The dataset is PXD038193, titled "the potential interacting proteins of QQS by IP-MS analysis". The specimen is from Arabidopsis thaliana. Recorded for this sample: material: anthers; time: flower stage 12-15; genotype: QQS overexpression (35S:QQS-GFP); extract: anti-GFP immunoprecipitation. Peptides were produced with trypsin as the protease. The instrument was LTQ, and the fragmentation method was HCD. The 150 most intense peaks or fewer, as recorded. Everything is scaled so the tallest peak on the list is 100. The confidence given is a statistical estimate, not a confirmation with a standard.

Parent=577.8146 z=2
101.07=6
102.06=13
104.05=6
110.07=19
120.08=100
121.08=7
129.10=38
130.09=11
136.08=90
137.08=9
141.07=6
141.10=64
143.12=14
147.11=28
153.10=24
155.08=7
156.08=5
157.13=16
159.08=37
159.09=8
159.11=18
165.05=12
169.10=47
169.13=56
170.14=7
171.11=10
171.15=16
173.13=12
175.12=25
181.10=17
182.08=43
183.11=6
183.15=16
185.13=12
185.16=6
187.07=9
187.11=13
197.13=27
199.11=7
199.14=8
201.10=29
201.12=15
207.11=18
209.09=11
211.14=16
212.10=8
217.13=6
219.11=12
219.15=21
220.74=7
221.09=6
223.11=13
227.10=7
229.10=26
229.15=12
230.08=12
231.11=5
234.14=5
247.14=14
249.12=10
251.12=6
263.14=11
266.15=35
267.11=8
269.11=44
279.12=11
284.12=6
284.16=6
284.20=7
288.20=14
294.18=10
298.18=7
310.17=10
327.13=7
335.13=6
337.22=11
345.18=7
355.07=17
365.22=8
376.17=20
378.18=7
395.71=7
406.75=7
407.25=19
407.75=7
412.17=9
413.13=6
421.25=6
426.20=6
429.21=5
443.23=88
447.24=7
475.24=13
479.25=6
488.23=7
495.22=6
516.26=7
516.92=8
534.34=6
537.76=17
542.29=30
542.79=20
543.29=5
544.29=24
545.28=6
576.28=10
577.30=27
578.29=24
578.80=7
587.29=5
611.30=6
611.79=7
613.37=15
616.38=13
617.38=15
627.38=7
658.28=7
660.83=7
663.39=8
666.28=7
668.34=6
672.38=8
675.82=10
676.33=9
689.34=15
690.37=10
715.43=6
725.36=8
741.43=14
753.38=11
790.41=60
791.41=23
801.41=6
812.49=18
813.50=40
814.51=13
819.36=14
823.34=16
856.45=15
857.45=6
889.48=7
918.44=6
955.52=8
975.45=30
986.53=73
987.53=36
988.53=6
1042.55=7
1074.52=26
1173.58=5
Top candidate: APPVPFEEIR
Match probability: 99%
Other contenders: n/a
Modifications: none; Chemical formula: C54H83N13O15; Calculated monoisotopic mass: 1153.6132 Da; Precursor error: +1.3 ppm; Matched intensity: 26%; Observed mass: 1153.615 Da; Stretches of unproven order: P5-E8
Fragment assignments: 102.06 [immonium E] | 120.08 [immonium F] | 121.08 [immonium F 13C] | 141.10 [a2] | 169.10 [b2] | 175.12 [y1] | 266.15 [b3] | 288.20 [y2] | 294.18 [PPV internal] | 337.22 [a4] | 365.22 [b4] | 395.71 [y6 2+] | 542.29 [y9 2+] | 542.79 [y9 2+ 13C] | 543.29 [y9 2+ 13C2] | 676.33 [y5-NH3] | 790.41 [y6] | 791.41 [y6 13C] | 889.48 [y7] | 986.53 [y8] | 987.53 [y8 13C] | 988.53 [y8 13C2]